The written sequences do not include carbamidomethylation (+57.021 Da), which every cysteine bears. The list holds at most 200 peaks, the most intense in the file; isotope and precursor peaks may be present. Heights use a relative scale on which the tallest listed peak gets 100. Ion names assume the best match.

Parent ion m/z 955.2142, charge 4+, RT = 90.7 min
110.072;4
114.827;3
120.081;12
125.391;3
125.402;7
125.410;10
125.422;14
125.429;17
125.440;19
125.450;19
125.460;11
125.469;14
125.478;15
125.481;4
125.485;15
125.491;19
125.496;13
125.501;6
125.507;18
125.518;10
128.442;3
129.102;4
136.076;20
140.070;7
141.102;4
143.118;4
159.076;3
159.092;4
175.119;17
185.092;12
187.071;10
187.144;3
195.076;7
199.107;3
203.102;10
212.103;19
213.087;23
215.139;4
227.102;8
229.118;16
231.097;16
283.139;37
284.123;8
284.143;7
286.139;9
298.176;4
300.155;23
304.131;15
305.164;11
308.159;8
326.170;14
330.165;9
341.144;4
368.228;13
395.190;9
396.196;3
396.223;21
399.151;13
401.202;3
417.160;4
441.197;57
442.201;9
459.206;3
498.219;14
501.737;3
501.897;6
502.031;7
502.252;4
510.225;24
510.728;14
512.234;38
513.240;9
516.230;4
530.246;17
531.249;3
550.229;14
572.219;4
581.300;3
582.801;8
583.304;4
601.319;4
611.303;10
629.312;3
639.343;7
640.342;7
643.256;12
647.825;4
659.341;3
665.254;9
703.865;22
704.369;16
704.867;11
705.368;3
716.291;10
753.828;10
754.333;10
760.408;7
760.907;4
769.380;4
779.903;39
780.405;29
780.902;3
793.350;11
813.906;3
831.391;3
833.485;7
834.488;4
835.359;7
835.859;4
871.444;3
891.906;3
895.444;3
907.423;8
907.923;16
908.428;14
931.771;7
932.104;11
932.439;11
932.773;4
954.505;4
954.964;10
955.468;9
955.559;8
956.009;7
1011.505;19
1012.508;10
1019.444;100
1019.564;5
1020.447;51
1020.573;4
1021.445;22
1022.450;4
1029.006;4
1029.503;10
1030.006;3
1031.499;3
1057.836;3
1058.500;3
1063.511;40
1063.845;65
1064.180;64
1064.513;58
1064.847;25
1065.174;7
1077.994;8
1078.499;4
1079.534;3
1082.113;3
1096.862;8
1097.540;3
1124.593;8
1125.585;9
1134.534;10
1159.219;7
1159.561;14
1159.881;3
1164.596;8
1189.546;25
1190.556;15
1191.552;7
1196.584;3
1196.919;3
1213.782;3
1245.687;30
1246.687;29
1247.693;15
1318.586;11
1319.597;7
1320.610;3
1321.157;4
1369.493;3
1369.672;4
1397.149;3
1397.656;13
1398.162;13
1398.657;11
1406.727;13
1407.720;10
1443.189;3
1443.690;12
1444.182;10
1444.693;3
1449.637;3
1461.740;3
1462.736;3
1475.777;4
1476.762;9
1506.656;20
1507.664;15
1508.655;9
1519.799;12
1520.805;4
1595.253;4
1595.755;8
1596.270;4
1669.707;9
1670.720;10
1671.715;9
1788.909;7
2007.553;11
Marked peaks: 136.076: immonium Y, 175.119: y(1), 203.102: a(2), 213.087: b(2)-H2O, 231.097: b(2), 283.139: int(PNA), 284.143: int(PNA)+i, 286.139: int(DAV), 300.155: int(IDA), 326.170: b(3)-H2O, 330.165: int(TID), 396.223: int(PNAI), 401.202: int(TIDA), 441.197: b(4)-H2O, 442.201: b(4)-H2O+i, 459.206: b(4), 502.252: a(5), 510.225: y(8)^2, 510.728: y(8)^2+i, 512.234: b(5)-H2O, 513.240: b(5)-H2O+i, 530.246: b(5), 531.249: b(5)+i, 550.229: y(4), 601.319: a(6), 611.303: b(6)-H2O, 629.312: b(6), 640.342: int(PGRTDI), 659.341: b(13)-NH3^2, 665.254: y(5), 716.291: int(PEKDMD), 753.828: y(13)^2, 754.333: y(13)^2+i, 793.350: y(6), 835.359: y(14)^2, 835.859: y(14)^2+i, 891.906: y(15)^2, 931.771: y(24)^3, 932.104: y(24)^3+i, 932.439: y(24)^3+2i, 932.773: y(24)^3+3i, 954.964: precursor^4, 1019.444: y(8), 1020.447: y(8)+i, 1021.445: y(8)+2i, 1022.450: y(8)+3i, 1063.511: y(28)^3, 1063.845: y(28)^3+i, 1064.180: y(28)^3+2i, 1064.513: y(28)^3+3i, 1189.546: y(10), 1190.556: y(10)+i, 1191.552: y(10)+2i, 1318.586: y(11), 1319.597: y(11)+i, 1320.610: y(11)+2i, 1397.149: y(24)^2, 1397.656: y(24)^2+i, 1398.162: y(24)^2+2i, 1398.657: y(24)^2+3i, 1449.637: y(12), 1506.656: y(13), 1507.664: y(13)+i, 1508.655: y(13)+2i, 1669.707: y(14), 1670.720: y(14)+i, 1671.715: y(14)+2i
Match: ETIDAVPNAIPGRTDIELEIYGMEGIPEKDMDER as its M+1 isotope
Estimated confidence: strong, 85%
Competing matches: ETIDAVPN[Deamidated]AIPGRTDIELEIYGMEGIPEKDMDER - very weak, 5%
Either deamidation, or the instrument picked a heavier isotope.
Mods: none
Intensity explained: 50%
Cleavages seen: 16 of 33
From protein: BUB3-interacting and GLEBS motif-containing protein ZNF207 (ZNF207, O43670)
Position in protein: 60-93
Observed mass: 3816.828 Da (M+1 peak)
Order not fixed by the main ion series: E1-T2, I3-D4, P7-I10, P11-E19, G25-I26, P27-E28, M31-E33

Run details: The analysed material came from Homo sapiens. The sample: material: Burkitt lymphoma cells; extract: whole proteome; method: Q Exactive LC-MS/MS. Protein cleavage by trypsin. The peptide ions were fragmented by HCD.